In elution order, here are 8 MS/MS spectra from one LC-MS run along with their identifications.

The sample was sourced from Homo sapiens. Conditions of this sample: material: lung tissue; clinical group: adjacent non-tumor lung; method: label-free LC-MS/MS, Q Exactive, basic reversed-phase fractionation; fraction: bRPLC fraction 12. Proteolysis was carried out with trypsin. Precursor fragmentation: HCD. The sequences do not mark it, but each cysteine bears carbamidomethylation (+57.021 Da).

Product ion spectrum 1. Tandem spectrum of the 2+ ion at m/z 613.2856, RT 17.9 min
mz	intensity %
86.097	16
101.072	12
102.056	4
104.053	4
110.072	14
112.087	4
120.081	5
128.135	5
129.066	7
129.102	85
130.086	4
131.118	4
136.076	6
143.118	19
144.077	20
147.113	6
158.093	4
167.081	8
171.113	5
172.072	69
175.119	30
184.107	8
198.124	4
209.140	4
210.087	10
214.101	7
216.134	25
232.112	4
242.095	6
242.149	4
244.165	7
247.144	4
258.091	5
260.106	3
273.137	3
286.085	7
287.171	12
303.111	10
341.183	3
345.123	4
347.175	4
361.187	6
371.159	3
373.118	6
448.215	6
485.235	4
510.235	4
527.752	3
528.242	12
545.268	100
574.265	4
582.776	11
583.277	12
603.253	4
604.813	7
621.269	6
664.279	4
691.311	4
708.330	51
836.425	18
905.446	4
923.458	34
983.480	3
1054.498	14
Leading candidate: [+43.0058]-QMSKYPSGER
Certainty: 99%
Error: +0.8 ppm | Backbone bonds with an ion: 8 of 9
Marked peaks: y5 at 545.268 | b1 at 172.072 | y6 at 708.330 | y8 at 923.458 | y1 at 175.119 | int. SK at 216.134 | a1 at 144.077 | y7 at 836.425 | y9 at 1054.498 | Q immonium at 101.072 | y5-17 at 528.242 | b2 at 303.111 | b2-17 at 286.085 | y3 at 361.187 | Y immonium at 136.076 | y4 at 448.215 | b3-17 at 373.118 | int. MSKY at 510.235 | y1-17 at 158.093 | E immonium at 102.056 | y6-17 at 691.311 | M immonium at 104.053 | b5-17 at 664.279 | int. SK-18 at 198.124 | int. MSK at 347.175 | y8-18 at 905.446 | R-17 immonium at 112.087 | y5(2+) at 273.137 | int. PSGE at 371.159 | y9(2+) at 527.752

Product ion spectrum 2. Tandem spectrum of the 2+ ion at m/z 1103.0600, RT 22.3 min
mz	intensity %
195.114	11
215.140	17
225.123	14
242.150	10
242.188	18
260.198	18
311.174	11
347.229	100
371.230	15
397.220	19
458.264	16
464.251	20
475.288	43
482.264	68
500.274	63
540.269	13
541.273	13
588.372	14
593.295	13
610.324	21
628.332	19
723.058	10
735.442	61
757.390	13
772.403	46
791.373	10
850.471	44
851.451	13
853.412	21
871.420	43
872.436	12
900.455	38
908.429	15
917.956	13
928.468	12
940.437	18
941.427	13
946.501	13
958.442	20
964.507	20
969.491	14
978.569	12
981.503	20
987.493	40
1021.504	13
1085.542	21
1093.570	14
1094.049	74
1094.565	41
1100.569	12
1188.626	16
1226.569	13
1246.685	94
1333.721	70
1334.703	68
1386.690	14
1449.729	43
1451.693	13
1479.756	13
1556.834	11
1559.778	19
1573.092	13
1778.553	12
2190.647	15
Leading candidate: ELKEQQDSPGNKDFLQSLK as its M+1 isotope
Certainty: 90%
Backbone bonds with an ion: 13 of 18 | Source protein: Alpha-2-antiplasmin (SERPINF2, P08697)
Marked peaks: y3 at 347.229 | y11 at 1246.685 | p-17(2+) at 1094.049 | y12 at 1333.721 | b4-18 at 482.264 | b4 at 500.274 | y6 at 735.442 | y7 at 850.471 | y4 at 475.288 | b7 at 871.420 | b5-18 at 610.324 | b7-18 at 853.412 | b8 at 958.442 | y17(2+) at 981.503 | b5 at 628.332 | int. PGNK at 397.220 | y14-17 at 1559.778 | y2-18 at 242.188 | b8-18 at 940.437 | y2 at 260.198 | a2 at 215.140 | y4-17 at 458.264 | b3 at 371.230 | b2-18 at 225.123 | p-18(2+) at 1093.570 | y5 at 588.372 | b11 at 1226.569 | b13-18 at 1451.693 | b8-17 at 941.427 | y8 at 978.569 | int. LQ at 242.150

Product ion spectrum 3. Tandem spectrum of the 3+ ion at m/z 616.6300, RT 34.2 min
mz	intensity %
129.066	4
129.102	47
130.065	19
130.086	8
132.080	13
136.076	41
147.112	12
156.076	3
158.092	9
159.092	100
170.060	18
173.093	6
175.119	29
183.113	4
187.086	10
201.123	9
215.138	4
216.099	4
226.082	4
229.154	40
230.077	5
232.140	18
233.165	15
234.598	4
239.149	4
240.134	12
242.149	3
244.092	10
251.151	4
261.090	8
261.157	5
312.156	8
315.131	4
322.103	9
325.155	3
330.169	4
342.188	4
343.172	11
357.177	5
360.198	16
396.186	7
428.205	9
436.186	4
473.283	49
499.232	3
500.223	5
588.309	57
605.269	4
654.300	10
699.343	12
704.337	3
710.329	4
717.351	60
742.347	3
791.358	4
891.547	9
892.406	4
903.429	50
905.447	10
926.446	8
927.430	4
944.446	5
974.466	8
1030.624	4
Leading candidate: QKMELNEAWEDLQGR as its M+1 isotope
Certainty: 90%
Backbone bonds with an ion: 8 of 14 | Source protein: Spectrin alpha chain, erythrocytic 1 (SPTA1, P02549)
Marked peaks: W immonium at 159.092 | y6 at 717.351 | y5 at 588.309 | y7 at 903.429 | y4 at 473.283 | y1 at 175.119 | y2 at 232.140 | y3 at 360.198 | b2-17 at 240.134 | y6-18 at 699.343 | y3-17 at 343.172 | int. NE at 244.092 | b7-18(2+) at 428.205 | y1-17 at 158.092 | int. ME at 261.090 | b8-18 at 926.446 | y8 at 974.466 | b8 at 944.446 | int. ELN at 357.177 | b8-17 at 927.430 | y3-18 at 342.188 | b2-18 at 239.149 | int. NEA at 315.131 | int. NE-28 at 216.099 | int. NE-18 at 226.082 | b4-18 at 499.232 | int. LQ at 242.149

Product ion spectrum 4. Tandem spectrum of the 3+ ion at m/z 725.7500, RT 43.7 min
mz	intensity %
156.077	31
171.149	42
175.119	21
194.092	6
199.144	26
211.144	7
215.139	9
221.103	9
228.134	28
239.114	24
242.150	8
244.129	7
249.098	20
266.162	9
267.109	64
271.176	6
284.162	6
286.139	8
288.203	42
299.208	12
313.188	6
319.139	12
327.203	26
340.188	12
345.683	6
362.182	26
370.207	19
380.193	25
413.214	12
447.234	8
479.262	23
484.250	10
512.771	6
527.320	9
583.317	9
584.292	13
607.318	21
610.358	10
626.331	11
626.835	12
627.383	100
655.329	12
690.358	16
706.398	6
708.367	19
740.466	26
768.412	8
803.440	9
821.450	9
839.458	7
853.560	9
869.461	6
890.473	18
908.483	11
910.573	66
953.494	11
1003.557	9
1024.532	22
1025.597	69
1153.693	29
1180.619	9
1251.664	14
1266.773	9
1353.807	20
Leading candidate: HEIVQTLSLKDGLIPLEIR as its M+1 isotope
Certainty: 90%
Backbone bonds with an ion: 14 of 18 | Source protein: Methanethiol oxidase (SELENBP1, Q13228)
Marked peaks: y5 at 627.383 | y9 at 1025.597 | y8 at 910.573 | b2 at 267.109 | y2 at 288.203 | y10 at 1153.693 | int. VQ at 228.134 | y6 at 740.466 | b3-18 at 362.182 | b3 at 380.193 | a2 at 239.114 | b4 at 479.262 | b5 at 607.318 | y1 at 175.119 | b2-18 at 249.098 | y12 at 1353.807 | b6 at 708.367 | b8-18 at 890.473 | b6-18 at 690.358 | int. PLE at 340.188 | b8 at 908.483 | y5-17 at 610.358 | int. TL at 215.139 | b9-18 at 1003.557 | b7 at 821.450 | y11 at 1266.773 | b7-18 at 803.440 | int. DGL at 286.139 | int. KD at 244.129 | int. IP at 211.144 | b6-18(2+) at 345.683 | y2-17 at 271.176

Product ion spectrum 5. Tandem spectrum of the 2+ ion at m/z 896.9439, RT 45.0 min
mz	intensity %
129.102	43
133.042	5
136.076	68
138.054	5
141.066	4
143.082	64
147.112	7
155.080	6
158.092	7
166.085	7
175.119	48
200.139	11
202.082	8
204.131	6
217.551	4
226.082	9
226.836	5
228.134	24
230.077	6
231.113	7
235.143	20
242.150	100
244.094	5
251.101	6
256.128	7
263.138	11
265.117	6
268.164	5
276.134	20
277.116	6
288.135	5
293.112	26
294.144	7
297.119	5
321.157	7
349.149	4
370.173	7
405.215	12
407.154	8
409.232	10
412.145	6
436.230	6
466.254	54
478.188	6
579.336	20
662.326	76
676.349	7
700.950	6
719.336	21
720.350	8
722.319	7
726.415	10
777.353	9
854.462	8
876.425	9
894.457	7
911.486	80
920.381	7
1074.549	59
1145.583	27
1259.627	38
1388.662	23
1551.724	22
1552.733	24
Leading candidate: [+43.0058]-VVYENAYGQFIGPHR
Certainty: 99%
Error: +2.2 ppm | Backbone bonds with an ion: 13 of 14 | Source protein: Thioredoxin reductase 1, cytoplasmic (TXNRD1, Q16881)
Marked peaks: b2 at 242.150 | y8 at 911.486 | Y immonium at 136.076 | b1 at 143.082 | y9 at 1074.549 | y4 at 466.254 | y1 at 175.119 | y11 at 1259.627 | y10 at 1145.583 | int. YE at 293.112 | y13 M+1 at 1552.733 | y12 at 1388.662 | y13 at 1551.724 | b6 at 719.336 | int. VY-28 at 235.143 | y5 at 579.336 | int. QF at 276.134 | b3 at 405.215 | int. VY at 263.138 | y3 at 409.232 | y6 at 726.415 | int. EN-18 at 226.082 | y7 at 854.462 | int. YEN at 407.154 | y1-17 at 158.092 | y8-17 at 894.457 | int. YE-28 at 265.117 | int. GP at 155.080 | int. EN at 244.094 | int. IGP at 268.164 | int. NAY at 349.149

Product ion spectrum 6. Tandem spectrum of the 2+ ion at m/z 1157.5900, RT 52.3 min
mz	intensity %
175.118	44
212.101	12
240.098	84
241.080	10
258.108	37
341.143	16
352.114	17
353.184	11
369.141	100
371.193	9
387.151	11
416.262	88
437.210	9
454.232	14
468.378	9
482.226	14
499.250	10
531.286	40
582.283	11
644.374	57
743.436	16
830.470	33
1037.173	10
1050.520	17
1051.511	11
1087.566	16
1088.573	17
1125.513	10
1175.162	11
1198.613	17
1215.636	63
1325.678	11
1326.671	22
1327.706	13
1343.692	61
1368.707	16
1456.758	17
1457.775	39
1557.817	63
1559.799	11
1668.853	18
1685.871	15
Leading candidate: EQELQQTLQQEQSVLDQLR as its M+1 isotope
Certainty: 90%
Backbone bonds with an ion: 14 of 18 | Source protein: Plectin (PLEC, Q15149)
Marked peaks: b3-18 at 369.141 | y3 at 416.262 | b2-18 at 240.098 | y13 at 1557.817 | y10 at 1215.636 | y11 at 1343.692 | y5 at 644.374 | y1 at 175.118 | y4 at 531.286 | b2 at 258.108 | y7 at 830.470 | y11-17 at 1326.671 | y14-17 at 1668.853 | y12 at 1456.758 | y9 M+1 at 1088.573 | y10-17 at 1198.613 | y9 at 1087.566 | y6 at 743.436 | y14 at 1685.871 | b4-18 at 482.226 | b3 at 387.151 | y11-18 at 1325.678 | b2-17 at 241.080 | int. QELQ at 499.250 | int. QEL at 371.193

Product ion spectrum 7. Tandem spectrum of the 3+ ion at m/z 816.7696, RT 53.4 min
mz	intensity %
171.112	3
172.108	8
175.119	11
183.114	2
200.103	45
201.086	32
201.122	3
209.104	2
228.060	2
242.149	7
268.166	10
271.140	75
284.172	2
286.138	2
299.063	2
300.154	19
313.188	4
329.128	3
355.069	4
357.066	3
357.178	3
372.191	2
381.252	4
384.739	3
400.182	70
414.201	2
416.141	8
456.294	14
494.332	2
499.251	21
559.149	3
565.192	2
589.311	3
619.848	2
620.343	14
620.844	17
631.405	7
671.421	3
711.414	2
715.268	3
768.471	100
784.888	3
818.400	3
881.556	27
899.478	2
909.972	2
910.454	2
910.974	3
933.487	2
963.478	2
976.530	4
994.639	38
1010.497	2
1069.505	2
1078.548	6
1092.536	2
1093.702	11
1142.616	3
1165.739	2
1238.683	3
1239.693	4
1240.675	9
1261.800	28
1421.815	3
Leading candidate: [+43.0058]-GVAEVLQDGDCPAVLIPSKPLAR
Certainty: 99%
Error: +1.1 ppm | Backbone bonds with an ion: 13 of 22 | Source protein: Choline transporter-like protein 2 (SLC44A2, Q8IWA5)
Marked peaks: y7 at 768.471 | b3 at 271.140 | b4 at 400.182 | b2 at 200.103 | y9 at 994.639 | int. AE at 201.086 | y12 at 1261.800 | y8 at 881.556 | b5 at 499.251 | int. VAE at 300.154 | y4 at 456.294 | y10 at 1093.702 | y1 at 175.119 | int. PAV at 268.166 | int. QDGD at 416.141 | a2 at 172.108 | int. LQ at 242.149 | y12(2+) at 631.405 | int. PSK at 313.188 | int. PAVL at 381.252 | y6 at 671.421 | int. VA at 171.112 | int. LQD at 357.178 | y7(2+) at 384.739 | int. CPA at 329.128 | y13 at 1421.815 | int. PAVLI at 494.332 | y17-18(2+) at 909.972 | y13(2+) at 711.414 | int. LQDG at 414.201

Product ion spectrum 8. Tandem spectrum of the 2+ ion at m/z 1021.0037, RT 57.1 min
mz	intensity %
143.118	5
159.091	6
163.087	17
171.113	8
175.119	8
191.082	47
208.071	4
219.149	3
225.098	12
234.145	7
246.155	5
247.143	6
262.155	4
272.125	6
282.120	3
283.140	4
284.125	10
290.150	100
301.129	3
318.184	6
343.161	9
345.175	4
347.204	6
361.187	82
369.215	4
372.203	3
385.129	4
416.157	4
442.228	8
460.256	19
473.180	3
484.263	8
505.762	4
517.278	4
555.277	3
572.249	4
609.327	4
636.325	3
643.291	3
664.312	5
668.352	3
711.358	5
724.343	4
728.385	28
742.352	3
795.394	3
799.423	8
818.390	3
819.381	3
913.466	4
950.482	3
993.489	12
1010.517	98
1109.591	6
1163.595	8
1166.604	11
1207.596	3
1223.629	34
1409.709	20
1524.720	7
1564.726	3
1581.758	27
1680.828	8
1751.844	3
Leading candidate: [+43.0058]-FVAVGDWGGVPNAPFHTAR
Certainty: 99%
Error: -1.8 ppm | Backbone bonds with an ion: 17 of 18 | Source protein: Tartrate-resistant acid phosphatase type 5 (ACP5, P13686)
Marked peaks: b2 at 290.150 | y9 at 1010.517 | b3 at 361.187 | b1 at 191.082 | y12 at 1223.629 | y6 at 728.385 | y15 at 1581.758 | y13 at 1409.709 | b4 at 460.256 | a1 at 163.087 | y9-17 at 993.489 | y11 at 1166.604 | int. AVGD at 343.161 | y7 at 799.423 | int. VA at 171.113 | y16 at 1680.828 | y4 at 484.263 | y1 at 175.119 | W immonium at 159.091 | y3 at 347.204 | y10 at 1109.591 | int. VGD at 272.125 | int. VA-28 at 143.118 | y2 at 246.155 | y6-17 at 711.358 | y9(2+) at 505.762 | int. PNA at 283.140 | a2 at 262.155 | b5 at 517.278 | y8 at 913.466 | int. GDWG at 416.157 | b7 at 818.390 | int. WGG at 301.129 | y15-17 at 1564.726